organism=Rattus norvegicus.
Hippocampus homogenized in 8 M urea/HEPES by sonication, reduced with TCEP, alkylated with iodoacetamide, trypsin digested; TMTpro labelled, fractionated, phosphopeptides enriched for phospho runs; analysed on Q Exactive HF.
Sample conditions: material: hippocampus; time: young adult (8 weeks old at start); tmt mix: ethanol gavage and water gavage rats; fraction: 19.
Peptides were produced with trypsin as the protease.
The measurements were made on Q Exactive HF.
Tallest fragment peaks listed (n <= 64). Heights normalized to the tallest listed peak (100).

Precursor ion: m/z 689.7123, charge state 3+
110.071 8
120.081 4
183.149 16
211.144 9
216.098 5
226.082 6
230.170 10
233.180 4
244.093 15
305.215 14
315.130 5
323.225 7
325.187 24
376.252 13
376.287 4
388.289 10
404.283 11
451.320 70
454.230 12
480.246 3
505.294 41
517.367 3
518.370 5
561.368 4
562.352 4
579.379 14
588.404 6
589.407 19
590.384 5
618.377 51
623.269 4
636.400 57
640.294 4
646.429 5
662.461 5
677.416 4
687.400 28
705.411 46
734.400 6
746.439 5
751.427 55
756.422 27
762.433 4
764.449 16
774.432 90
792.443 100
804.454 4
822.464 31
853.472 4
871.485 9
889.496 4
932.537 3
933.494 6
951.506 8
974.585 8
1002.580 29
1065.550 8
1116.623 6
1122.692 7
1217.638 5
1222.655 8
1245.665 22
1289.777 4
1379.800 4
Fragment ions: 451.320: y1, 579.379: y2, 636.400: y3, 751.427: y4, 822.464: y5, 951.506: y6, 1065.550: y7, 376.252: b1, 505.294: b2, 618.377: b3, 705.411: b4, 792.443: b5, 889.496: b6, 1002.580: b7, 1116.623: b8, 1245.665: b9, 561.368: y2-H2O, 562.352: y2-NH3, 734.400: y4-NH3, 804.454: y5-H2O, 933.494: y6-H2O, 687.400: b4-H2O, 774.432: b5-H2O, 871.485: b6-H2O, 590.384: a3, 677.416: a4, 764.449: a5, 974.585: a7, 183.149: internal PL-CO, 211.144: internal PL, 216.098: internal NE-CO, 226.082: internal NE-H2O, 244.093: internal NE, 315.130: internal NEA, 325.187: internal PLN, 454.230: internal PLNE, 640.294: internal PLNEAD, 305.215: intact tag
Top candidate: (tmtpro)-AELSSPLNEADGQK(tmtpro)
How sure: firm
Could also be: none in contention
Modified residues: a TMTpro tag on the N-terminus and a TMTpro tag on K14
Formula: C76[13C]14H149N19[15N]4O31
Calculated mass: 2066.1141 Da
Mass error: +0.5 ppm
Matched intensity: 83%
Bonds covered: 13 of 13
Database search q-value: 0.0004
Taxon: Rattus norvegicus
Observed mass: 2066.115 Da
Stretches of unproven order: none